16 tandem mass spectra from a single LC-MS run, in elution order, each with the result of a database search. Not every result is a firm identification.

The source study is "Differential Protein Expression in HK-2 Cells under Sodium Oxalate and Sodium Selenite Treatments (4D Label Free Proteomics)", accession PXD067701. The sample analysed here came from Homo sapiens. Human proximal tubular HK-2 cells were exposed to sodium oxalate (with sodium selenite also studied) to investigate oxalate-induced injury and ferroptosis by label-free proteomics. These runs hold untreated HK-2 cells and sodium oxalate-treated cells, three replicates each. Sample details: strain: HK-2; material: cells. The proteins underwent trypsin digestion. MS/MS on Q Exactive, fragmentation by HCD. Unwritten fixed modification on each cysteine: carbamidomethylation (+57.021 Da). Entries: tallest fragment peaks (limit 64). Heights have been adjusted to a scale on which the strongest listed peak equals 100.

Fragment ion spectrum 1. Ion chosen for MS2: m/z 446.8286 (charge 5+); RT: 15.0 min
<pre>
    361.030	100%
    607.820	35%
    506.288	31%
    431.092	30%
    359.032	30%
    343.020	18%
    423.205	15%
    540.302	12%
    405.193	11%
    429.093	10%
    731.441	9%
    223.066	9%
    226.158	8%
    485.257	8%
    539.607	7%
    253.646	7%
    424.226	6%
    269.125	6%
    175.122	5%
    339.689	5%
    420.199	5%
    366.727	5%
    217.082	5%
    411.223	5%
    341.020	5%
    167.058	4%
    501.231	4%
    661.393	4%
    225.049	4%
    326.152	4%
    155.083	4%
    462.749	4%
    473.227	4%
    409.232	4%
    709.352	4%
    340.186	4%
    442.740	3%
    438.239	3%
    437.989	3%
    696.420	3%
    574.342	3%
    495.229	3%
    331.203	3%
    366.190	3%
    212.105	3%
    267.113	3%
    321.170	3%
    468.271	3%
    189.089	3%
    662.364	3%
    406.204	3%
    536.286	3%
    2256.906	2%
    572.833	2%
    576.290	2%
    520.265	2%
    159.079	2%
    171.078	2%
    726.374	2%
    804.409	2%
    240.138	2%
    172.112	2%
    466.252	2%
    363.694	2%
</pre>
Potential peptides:
- HEVEKSEISENTDASGKIEK - 90%
Protein's organism: Homo sapiens
Observed mass: 2229.107 Da
Order taken from the database: H1-E2, V3-E4, S6-E7, I8-S9, E10-T12, S15-K20
Annotated peaks:
* 661.39 = y6
* 331.20 = y6^2
* 366.73 = y7^2
* 424.23 = y8^2
* 804.41 = y15^2
* 267.11 = b2
* 495.23 = b4
* 420.20 = b7^2
* 520.27 = b9^2
* 466.25 = y9-NH3^2

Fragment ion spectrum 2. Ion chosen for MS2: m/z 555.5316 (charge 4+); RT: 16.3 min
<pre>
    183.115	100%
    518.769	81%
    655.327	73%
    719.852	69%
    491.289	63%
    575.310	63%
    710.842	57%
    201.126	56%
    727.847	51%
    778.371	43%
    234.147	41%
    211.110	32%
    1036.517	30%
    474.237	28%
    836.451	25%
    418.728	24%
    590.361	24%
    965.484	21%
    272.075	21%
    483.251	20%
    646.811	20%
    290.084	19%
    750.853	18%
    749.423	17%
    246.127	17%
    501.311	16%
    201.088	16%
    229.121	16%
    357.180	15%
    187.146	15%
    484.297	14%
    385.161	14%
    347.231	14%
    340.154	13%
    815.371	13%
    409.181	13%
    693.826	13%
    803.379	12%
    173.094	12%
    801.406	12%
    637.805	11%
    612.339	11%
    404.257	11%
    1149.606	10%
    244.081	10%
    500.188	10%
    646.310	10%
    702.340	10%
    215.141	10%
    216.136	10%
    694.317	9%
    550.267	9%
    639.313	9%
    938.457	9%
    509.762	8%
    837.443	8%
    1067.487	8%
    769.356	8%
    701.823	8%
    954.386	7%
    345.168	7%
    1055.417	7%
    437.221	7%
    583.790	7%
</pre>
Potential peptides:
- AEEAKKEQVEEDNEVSSGLK - 90%
Protein's organism: Homo sapiens
Observed mass: 2218.097 Da
Order taken from the database: A1-E2, E3-D12, S17-K20
Annotated peaks:
* 404.26 = y4
* 491.29 = y5
* 590.36 = y6
* 201.09 = b2
* 693.83 = b12^2
* 750.85 = b13^2
* 815.37 = b14^2
* 173.09 = a2

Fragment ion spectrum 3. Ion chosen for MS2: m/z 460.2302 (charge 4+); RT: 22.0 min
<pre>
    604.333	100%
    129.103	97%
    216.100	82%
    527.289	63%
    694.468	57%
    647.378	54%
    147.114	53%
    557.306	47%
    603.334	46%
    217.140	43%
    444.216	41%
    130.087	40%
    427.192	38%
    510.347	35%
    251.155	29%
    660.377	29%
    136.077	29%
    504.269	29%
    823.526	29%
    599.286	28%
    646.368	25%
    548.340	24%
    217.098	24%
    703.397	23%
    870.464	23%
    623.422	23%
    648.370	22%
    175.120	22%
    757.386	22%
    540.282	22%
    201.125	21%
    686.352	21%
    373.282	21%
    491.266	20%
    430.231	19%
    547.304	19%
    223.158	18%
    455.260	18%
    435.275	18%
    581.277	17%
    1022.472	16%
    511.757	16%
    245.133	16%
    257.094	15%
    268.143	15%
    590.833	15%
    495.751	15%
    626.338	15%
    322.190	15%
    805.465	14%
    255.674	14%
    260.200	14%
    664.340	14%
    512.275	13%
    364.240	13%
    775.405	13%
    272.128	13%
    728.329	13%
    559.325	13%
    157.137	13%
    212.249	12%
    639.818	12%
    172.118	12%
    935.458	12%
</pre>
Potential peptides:
- ERPTDEEGFLHPPGEK - 90%
Protein's organism: Homo sapiens
Observed mass: 1836.892 Da
Order taken from the database: E1-D5, G8-L10, P13-E15
Annotated peaks:
* 147.11 = y1
* 430.23 = y4
* 527.29 = y5
* 664.34 = y6
* 491.27 = y9^2
* 599.29 = b5
* 728.33 = b6
* 129.10 = y1-H2O
* 130.09 = y1-NH3
* 268.14 = b2-H2O
* 581.28 = b5-H2O

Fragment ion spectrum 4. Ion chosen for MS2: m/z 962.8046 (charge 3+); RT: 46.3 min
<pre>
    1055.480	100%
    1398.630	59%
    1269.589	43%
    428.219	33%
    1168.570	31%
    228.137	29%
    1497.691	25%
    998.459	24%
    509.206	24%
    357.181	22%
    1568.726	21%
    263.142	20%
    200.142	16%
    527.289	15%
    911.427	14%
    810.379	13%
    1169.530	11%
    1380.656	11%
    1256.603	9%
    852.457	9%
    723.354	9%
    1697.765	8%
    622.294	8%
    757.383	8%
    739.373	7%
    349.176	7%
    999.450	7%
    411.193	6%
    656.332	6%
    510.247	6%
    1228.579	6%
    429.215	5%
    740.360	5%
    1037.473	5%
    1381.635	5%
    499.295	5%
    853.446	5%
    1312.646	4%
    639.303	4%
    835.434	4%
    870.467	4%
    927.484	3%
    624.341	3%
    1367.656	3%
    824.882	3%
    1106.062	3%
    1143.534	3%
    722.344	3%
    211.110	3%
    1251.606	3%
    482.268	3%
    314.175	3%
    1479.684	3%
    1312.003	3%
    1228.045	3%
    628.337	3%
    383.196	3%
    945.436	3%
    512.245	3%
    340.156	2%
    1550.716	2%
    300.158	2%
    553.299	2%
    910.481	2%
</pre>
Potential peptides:
- FLMPTSSELNSGQNFLTQWMTNPSR - 60%
Observed mass: 2885.392 Da
Annotated peaks:
* 510.25 = y8^2
* 1380.66 = y11

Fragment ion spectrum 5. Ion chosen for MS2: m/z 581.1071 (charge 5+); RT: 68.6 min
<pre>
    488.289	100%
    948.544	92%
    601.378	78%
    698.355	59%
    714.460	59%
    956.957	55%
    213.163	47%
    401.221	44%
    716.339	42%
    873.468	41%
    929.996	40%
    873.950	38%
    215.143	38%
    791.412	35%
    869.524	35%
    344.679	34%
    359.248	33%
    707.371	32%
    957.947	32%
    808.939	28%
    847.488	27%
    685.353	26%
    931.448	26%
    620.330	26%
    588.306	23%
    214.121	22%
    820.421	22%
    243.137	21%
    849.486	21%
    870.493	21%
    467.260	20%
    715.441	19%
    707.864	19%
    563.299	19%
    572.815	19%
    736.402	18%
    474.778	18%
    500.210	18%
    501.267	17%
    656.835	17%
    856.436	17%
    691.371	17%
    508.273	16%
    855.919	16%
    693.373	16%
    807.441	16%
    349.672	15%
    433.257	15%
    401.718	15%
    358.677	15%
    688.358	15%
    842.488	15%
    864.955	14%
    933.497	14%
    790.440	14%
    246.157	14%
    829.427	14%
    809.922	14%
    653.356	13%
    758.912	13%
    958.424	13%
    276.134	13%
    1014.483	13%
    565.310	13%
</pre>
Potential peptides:
- IVEFHHNHIGQTPAESDFQLLEIAR - 90%
Protein's organism: Homo sapiens
Observed mass: 2900.499 Da
Order taken from the database: I1-V2, E3-H8, I9-Q11, P13-A14, S16-D17, F18-Q19, A24-R25
Annotated peaks:
* 246.16 = y2
* 359.25 = y3
* 488.29 = y4
* 601.38 = y5
* 714.46 = y6
* 213.16 = b2
* 1014.48 = b8
* 656.84 = b11^2
* 707.37 = b12^2
* 791.41 = b14^2
* 855.92 = b15^2
* 956.96 = b17^2
* 698.36 = b12-H2O^2

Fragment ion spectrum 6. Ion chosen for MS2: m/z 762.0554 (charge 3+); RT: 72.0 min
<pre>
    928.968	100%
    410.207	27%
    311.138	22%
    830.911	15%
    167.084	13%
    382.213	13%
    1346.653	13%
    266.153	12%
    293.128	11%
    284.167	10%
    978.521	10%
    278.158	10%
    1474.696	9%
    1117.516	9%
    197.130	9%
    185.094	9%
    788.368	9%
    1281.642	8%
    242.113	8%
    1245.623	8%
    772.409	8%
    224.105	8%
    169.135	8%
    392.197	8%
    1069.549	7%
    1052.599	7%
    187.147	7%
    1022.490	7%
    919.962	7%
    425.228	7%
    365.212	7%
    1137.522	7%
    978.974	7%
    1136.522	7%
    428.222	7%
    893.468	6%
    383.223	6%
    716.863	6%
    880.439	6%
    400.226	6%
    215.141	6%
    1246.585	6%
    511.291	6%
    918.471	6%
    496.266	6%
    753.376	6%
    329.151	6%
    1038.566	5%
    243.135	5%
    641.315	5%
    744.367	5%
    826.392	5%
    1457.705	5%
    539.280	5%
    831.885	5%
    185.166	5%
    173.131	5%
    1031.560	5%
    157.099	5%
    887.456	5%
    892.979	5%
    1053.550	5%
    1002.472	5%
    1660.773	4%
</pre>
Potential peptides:
- SGPSVPVSVQTKDDVYEAFMK - 98%
Protein's organism: Homo sapiens
Observed mass: 2283.144 Da
Order taken from the database: S1-P3, S8-V9, Y16-E17, M20-K21
Annotated peaks:
* 278.16 = y2
* 425.23 = y3
* 496.27 = y4
* 788.37 = y6
* 887.46 = y7
* 1002.47 = y8
* 1117.52 = y9
* 1245.62 = y10
* 1346.65 = y11
* 1474.70 = y12
* 830.91 = y14^2
* 880.44 = y15^2
* 928.97 = y16^2
* 978.52 = y17^2
* 242.11 = b3
* 329.15 = b4
* 428.22 = b5
* 1457.71 = y12-NH3
* 919.96 = y16-H2O^2
* 224.11 = b3-H2O
* 311.14 = b4-H2O
* 410.21 = b5-H2O
* 400.23 = a5
* 157.10 = int(PS-CO)
* 167.08 = int(PS-H2O)
* 169.14 = int(VP-CO)
* 185.09 = int(PS)
* 197.13 = int(VP)
* 266.15 = int(PSV-H2O)
* 284.17 = int(PSV)
* 511.29 = int(PVSVQ)

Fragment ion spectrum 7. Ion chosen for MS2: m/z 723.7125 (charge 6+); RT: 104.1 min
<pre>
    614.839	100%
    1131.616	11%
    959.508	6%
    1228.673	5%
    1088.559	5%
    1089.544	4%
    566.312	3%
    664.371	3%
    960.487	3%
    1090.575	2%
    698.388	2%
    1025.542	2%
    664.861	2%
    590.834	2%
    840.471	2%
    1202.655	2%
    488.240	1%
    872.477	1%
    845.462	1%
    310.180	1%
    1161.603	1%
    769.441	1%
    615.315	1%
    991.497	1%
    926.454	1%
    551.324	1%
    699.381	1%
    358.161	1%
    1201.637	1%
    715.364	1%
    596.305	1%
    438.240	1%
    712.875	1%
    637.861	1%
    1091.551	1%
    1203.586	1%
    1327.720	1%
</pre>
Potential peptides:
- LLHYRPSAELFPIIVSQDCGHEETAQAIASYGSAVTHIR - 60%
Observed mass: 4336.231 Da
Annotated peaks:
* 840.47 = y8
* 1090.58 = y10
* 1161.60 = y11
* 637.86 = y12^2
* 590.83 = b10^2
* 1327.72 = b11
* 664.37 = b11^2
* 712.88 = b12^2
* 769.44 = b13^2
* 664.86 = y13-NH3^2

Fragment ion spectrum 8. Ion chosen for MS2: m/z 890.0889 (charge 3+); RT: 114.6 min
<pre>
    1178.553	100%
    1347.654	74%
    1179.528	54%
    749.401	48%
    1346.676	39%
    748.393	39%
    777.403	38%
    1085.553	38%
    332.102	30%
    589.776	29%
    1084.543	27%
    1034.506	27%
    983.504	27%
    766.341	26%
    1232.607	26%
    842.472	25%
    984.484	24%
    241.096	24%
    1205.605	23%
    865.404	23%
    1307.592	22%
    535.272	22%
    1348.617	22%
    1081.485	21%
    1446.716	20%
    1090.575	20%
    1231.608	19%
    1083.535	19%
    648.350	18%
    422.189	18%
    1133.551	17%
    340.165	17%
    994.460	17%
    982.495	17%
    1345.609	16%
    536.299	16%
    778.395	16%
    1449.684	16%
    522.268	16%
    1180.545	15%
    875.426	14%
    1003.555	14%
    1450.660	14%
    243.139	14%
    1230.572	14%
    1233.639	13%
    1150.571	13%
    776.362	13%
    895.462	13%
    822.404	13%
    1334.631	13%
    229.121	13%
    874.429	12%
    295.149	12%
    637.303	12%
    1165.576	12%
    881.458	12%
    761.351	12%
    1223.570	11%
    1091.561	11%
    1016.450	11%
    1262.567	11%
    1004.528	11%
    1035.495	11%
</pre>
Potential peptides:
- LEETLDFGEVEVEPSEVEDFEAR - 90%
Protein's organism: Homo sapiens
Observed mass: 2667.245 Da
Order taken from the database: L1-E2, E3-V10, F20-R23
Annotated peaks:
* 522.27 = y4
* 637.30 = y5
* 766.34 = y6
* 865.40 = y7
* 994.46 = y8
* 1081.49 = y9
* 1178.55 = y10
* 589.78 = y10^2
* 1307.59 = y11
* 243.14 = b2
* 1133.55 = b10
* 1262.57 = b11
* 1016.45 = b9-H2O
* 1334.63 = parent^2

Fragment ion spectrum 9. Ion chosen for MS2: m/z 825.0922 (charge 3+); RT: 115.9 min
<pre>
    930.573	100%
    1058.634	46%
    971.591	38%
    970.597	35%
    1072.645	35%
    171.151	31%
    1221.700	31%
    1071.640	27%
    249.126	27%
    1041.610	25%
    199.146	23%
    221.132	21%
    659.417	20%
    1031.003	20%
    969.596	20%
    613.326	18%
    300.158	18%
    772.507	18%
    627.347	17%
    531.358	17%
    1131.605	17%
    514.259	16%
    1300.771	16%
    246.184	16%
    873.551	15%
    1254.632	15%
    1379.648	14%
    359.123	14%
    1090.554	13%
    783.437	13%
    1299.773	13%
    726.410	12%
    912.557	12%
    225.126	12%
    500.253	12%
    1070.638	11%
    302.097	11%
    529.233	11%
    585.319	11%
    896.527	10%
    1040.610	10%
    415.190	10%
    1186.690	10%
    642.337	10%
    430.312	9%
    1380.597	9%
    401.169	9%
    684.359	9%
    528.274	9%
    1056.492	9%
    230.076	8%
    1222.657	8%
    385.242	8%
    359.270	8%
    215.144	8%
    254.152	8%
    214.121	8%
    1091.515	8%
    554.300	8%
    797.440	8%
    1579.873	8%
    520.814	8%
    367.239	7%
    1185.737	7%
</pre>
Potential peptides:
- ELGIPASVDLVSSDPSHMVASFSK - 60%
Observed mass: 2472.255 Da
Annotated peaks:
* 1090.55 = y10
* 1379.65 = y13
* 1031.00 = y20^2
* 300.16 = b3
* 225.13 = b2-H2O

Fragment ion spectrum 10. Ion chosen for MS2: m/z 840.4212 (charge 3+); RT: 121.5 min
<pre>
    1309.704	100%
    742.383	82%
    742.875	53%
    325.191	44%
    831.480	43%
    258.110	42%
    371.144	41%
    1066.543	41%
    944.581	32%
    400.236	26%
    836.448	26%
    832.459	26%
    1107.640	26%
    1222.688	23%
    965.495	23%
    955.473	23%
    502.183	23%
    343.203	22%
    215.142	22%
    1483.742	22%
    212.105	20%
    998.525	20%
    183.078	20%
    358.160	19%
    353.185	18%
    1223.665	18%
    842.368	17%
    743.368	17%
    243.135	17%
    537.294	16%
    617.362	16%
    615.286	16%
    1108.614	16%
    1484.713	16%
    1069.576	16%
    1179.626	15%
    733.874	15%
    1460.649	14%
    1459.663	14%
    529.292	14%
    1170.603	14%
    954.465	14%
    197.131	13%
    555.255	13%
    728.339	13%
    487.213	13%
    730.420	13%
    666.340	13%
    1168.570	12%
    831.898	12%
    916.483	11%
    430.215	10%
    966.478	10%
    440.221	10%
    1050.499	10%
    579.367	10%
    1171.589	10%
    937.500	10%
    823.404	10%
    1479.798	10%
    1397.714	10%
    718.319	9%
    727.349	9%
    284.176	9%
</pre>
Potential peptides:
- IEDELITFVCETASATCPVVHK - 90%
Protein's organism: Homo sapiens
Observed mass: 2518.242 Da
Order taken from the database: I1-E2, L5-V9, C10-E11, S14-C17, P18-V20, H21-K22
Annotated peaks:
* 284.18 = y2
* 579.37 = y5
* 998.53 = y9
* 1069.58 = y10
* 1170.60 = y11
* 1459.66 = y13
* 243.14 = b2
* 358.16 = b3
* 487.21 = b4
* 823.40 = y7-NH3
* 215.14 = a2
Probably mixed in: EAGISDYLTIEELVK, 2+, precursor 840.45. Ions: b3 258.11, y9 1107.64, y11 1309.70, y13 1479.80

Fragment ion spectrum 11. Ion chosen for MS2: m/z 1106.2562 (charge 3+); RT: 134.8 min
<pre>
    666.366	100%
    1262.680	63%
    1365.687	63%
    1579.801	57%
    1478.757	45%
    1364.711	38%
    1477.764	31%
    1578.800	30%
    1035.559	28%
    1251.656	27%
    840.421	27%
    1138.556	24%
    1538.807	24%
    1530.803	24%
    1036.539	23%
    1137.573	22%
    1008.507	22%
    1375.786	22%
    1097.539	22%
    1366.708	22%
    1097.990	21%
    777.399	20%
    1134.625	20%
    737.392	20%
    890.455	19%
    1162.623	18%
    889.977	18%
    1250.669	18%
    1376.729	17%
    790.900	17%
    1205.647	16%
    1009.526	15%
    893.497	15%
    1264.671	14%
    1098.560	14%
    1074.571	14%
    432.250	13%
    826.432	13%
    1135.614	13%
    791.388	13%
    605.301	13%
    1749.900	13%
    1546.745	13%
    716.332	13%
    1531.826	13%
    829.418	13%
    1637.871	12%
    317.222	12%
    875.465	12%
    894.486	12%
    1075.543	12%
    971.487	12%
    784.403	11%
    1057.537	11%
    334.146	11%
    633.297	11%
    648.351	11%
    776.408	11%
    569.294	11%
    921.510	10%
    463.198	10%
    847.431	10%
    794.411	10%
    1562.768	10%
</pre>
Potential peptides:
- SEKELNHLAVDEASGVVYLGAVNALYQLDAK - 90%
Protein's organism: Homo sapiens
Observed mass: 3315.747 Da
Order taken from the database: S1-V10, D11-E12, A13-G15, A24-L25, Y26-K31
Annotated peaks:
* 737.39 = y6
* 921.51 = y8
* 1035.56 = y9
* 1134.63 = y10
* 1205.65 = y11
* 1262.68 = y12
* 1375.79 = y13
* 1538.81 = y14
* 1637.87 = y15
* 1098.56 = y21^2
* 1365.69 = b12
* 790.90 = b15^2
* 840.42 = b16^2
* 971.49 = b18^2
* 1477.76 = y28-H2O^2
* 569.29 = b5-H2O
* 1562.77 = b15-H2O

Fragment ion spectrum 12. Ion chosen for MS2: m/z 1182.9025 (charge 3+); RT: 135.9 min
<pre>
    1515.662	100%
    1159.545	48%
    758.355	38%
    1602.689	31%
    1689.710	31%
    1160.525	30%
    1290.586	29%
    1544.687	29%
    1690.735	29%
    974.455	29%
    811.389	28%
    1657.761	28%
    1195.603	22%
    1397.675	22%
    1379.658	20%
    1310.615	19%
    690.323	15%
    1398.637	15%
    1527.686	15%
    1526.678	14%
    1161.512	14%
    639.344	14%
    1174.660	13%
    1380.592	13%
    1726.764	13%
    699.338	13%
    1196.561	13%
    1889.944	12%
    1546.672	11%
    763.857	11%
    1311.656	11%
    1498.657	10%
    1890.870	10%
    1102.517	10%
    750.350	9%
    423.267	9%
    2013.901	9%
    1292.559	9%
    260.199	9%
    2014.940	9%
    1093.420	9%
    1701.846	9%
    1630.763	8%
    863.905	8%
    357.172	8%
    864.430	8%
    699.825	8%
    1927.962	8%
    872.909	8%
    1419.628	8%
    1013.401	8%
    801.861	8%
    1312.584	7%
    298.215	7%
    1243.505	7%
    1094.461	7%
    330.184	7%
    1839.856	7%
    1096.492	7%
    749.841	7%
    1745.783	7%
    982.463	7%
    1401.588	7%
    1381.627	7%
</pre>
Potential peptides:
- ALLSVMDDHNVDSFISLSSPQMGQYGDTDYLK - 99%
Protein's organism: Homo sapiens
Observed mass: 3545.686 Da
Order taken from the database: A1-L3, S4-H9, P20-Q21, G26-D27, T28-D29, L31-K32
Annotated peaks:
* 260.20 = y2
* 423.27 = y3
* 639.34 = y5
* 811.39 = y7
* 974.46 = y8
* 1102.52 = y9
* 1159.55 = y10
* 1290.59 = y11
* 1515.66 = y13
* 758.36 = y13^2
* 1602.69 = y14
* 801.86 = y14^2
* 1689.71 = y15
* 298.22 = b3
* 982.46 = b9
* 1096.49 = b10
* 1195.60 = b11
* 1310.62 = b12
* 699.34 = b13^2
* 1544.69 = b14
* 1657.76 = b15
* 872.91 = b16^2
* 1401.59 = y12-NH3
* 1498.66 = y13-NH3
* 749.84 = y13-NH3^2
* 1379.66 = b13-H2O
* 1380.59 = b13-NH3
* 690.32 = b13-H2O^2
* 1526.68 = b14-H2O
* 1527.69 = b14-NH3
* 763.86 = b14-H2O^2
* 863.91 = b16-H2O^2
* 1927.96 = b18-NH3
* 2014.94 = b19-NH3

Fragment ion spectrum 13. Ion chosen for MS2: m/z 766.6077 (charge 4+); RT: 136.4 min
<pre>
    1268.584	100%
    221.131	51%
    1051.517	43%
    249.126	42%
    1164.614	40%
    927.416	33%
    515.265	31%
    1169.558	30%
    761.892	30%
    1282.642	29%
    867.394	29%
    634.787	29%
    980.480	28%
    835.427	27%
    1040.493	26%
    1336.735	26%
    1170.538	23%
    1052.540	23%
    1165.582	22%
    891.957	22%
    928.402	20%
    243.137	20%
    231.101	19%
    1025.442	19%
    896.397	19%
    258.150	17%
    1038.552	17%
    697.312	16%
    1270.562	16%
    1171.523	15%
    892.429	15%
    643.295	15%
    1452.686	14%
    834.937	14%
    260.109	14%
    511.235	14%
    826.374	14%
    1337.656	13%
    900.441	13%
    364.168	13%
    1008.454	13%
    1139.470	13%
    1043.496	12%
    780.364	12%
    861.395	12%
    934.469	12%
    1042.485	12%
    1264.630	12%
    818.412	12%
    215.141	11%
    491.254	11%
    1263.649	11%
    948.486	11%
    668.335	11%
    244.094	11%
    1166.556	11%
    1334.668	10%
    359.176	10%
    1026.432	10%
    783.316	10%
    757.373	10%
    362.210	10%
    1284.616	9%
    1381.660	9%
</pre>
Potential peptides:
- TEQDGHDIENECLGMAVLAISHYAMMK - 90%
Protein's organism: Homo sapiens
Observed mass: 3062.402 Da
Order taken from the database: T1-E2, Q3-I8, E11-L13, G14-V17, Y23-K27
Annotated peaks:
* 643.30 = y5
* 780.36 = y6
* 867.39 = y7
* 980.48 = y8
* 1051.52 = y9
* 1164.61 = y10
* 761.89 = y14^2
* 231.10 = b2
* 896.40 = b8
* 1025.44 = b9
* 1139.47 = b10
* 1042.49 = b19^2

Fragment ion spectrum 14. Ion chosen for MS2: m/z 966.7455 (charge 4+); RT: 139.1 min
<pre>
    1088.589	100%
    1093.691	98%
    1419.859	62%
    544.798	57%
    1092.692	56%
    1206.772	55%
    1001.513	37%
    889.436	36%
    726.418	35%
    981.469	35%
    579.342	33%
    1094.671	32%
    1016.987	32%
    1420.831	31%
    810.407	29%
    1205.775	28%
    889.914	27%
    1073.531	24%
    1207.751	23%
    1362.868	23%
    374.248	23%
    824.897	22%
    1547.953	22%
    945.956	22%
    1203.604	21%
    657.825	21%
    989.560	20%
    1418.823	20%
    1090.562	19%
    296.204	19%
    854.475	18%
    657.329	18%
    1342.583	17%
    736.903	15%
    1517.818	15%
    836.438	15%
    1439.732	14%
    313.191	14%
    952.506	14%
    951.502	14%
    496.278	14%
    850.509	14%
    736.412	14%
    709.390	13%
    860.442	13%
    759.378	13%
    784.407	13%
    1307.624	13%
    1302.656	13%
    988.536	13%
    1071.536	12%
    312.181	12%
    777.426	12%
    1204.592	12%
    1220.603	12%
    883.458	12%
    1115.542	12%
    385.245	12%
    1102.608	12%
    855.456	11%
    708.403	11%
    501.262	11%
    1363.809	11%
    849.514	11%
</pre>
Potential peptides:
- LFLFGEEPSKLDQDVLAALECADVDPHQFPAVHR - 90%
Protein's organism: Homo sapiens
Observed mass: 3862.953 Da
Order taken from the database: L1-L3, F4-E7, P8-D14, L19-E20, C21-D23, P30-V32, H33-R34
Annotated peaks:
* 312.18 = y2
* 579.34 = y5
* 726.42 = y6
* 854.48 = y7
* 496.28 = y8^2
* 1088.59 = y9
* 544.80 = y9^2
* 1203.60 = y10
* 1302.66 = y11
* 824.90 = y14^2
* 945.96 = y16^2
* 981.47 = y17^2
* 1016.99 = y18^2
* 1073.53 = y19^2
* 374.25 = b3
* 836.44 = b7
* 810.41 = b14^2
* 709.39 = y6-NH3
* 313.19 = int(PSK)

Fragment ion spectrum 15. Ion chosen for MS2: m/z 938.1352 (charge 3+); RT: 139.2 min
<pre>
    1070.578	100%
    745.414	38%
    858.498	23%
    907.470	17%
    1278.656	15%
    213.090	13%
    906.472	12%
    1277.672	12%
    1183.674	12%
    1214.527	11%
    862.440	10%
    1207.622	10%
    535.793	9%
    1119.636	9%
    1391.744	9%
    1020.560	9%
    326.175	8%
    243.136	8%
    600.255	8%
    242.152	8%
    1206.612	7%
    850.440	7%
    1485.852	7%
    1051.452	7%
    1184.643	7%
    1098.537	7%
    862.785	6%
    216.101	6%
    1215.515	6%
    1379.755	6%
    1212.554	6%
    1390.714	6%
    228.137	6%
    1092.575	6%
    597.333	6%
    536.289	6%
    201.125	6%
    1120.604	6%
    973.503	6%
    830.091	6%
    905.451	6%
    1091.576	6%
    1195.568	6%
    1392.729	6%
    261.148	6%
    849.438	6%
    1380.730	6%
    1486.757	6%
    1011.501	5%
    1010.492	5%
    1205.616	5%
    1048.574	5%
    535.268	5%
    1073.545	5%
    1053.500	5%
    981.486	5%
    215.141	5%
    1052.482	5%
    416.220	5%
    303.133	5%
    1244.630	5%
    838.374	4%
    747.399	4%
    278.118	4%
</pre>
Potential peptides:
- GFSSTDGDAVNYISSQLPDLPILCSR - 90%
Protein's organism: Homo sapiens
Observed mass: 2811.384 Da
Order taken from the database: G1-N11, I13-Q16, P18-D19, P21-I22, L23-R26
Annotated peaks:
* 535.27 = y4
* 745.41 = y6
* 858.50 = y7
* 1070.58 = y9
* 535.79 = y9^2
* 1183.67 = y10
* 1051.45 = b11
* 1214.53 = b12
* 1380.73 = y12-H2O
* 303.13 = int(SSQ)
* 326.18 = int(LPD)
* 416.22 = int(ISSQ)

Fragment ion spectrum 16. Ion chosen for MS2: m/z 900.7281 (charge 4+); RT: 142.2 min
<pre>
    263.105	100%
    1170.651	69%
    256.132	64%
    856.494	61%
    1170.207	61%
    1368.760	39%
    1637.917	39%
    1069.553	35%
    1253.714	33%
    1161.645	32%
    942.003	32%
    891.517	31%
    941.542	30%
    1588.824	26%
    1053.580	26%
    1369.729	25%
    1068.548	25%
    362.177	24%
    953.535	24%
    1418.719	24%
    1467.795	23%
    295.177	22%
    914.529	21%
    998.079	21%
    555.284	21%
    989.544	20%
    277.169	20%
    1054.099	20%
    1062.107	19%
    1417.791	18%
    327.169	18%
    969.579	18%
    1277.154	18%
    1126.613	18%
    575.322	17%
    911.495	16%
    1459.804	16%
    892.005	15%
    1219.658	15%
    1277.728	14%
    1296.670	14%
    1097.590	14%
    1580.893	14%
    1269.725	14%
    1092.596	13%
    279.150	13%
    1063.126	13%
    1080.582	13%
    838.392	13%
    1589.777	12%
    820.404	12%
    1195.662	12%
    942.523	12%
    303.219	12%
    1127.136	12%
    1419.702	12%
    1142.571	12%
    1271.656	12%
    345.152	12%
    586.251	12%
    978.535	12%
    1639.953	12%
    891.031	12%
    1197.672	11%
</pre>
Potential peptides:
- (ac)-AAAAPNAGGSAPETAGSAEAPLQYSLLLQYLVGDKR - 60%
Observed mass: 3598.883 Da
Annotated peaks:
* 303.22 = y2
* 978.54 = y8
* 953.54 = y16^2
* 1053.58 = y18^2
* 1467.80 = y28^2
* 1588.82 = y31^2
* 256.13 = b3
* 327.17 = b4
* 1080.58 = y19-NH3^2